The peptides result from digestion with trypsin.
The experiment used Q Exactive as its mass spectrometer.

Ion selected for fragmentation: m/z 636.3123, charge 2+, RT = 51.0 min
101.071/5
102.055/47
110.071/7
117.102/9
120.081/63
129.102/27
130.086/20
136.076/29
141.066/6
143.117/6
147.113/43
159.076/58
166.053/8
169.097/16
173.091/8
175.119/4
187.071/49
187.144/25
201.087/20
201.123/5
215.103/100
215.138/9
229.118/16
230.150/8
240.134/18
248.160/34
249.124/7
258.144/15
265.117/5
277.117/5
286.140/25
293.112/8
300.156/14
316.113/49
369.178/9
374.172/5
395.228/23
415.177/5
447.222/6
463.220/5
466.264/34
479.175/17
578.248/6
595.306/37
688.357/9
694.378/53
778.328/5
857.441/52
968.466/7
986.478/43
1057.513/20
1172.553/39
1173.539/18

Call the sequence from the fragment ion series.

Charge 2+ and m/z 636.3123 put the neutral mass of the precursor at 1270.610 Da.

The y series is read from the C-terminus and starts from water plus a proton (19.018):
y1 147.113: +128.095 = K
y2 248.160: +101.047 = T
y3 395.228: +147.068 = F
y4 466.264: +71.036 = A
y5 595.306: +129.042 = E
y6 694.378: +99.072 = V
y7 857.441: +163.063 = Y
y8 986.478: +129.037 = E
y9 1057.513: +71.035 = A
y10 1172.553: +115.040 = possibly D
Between the last y ion and the whole peptide (MH+): 99.06 = V

b-ion series, N-terminus onward, starting at 1.007 (a proton):
b2 215.103: +214.096 = perhaps D + V (order unknown)
b3 286.140: +71.037 = A
b4 415.177: +129.037 = E
b5 578.248: +163.071 = Y

That gives V[115.040]AEYVEAFTK; these steps do not settle the rest.

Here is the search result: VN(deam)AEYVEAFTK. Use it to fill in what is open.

Gap 115.040 -> N(deam) (115.027)
Peptide mass: 1270.608 Da (calculated).

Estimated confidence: 99%
Labelled peaks: 102.055 immonium E, 120.081 immonium F, 129.102 y1-H2O, 130.086 y1-NH3, 136.076 immonium Y, 147.113 y1, 159.076 N(deam)A-CO internal, 173.091 AE-CO internal, 187.071 N(deam)A internal, 201.087 AE internal, 201.123 VE-CO internal, 215.103 b2, 229.118 VE internal, 230.150 y2-H2O, 248.160 y2, 249.124 FT internal, 258.144 a3, 265.117 EY-CO internal, 286.140 b3, 293.112 EY internal, 300.156 VEA internal, 316.113 N(deam)AE internal, 395.228 y3, 415.177 b4, 447.222 VEAF internal, 463.220 AEYV internal, 466.264 y4, 479.175 N(deam)AEY internal, 578.248 b5, 595.306 y5, 694.378 y6, 857.441 y7, 968.466 y8-H2O, 986.478 y8, 1057.513 y9, 1172.553 y10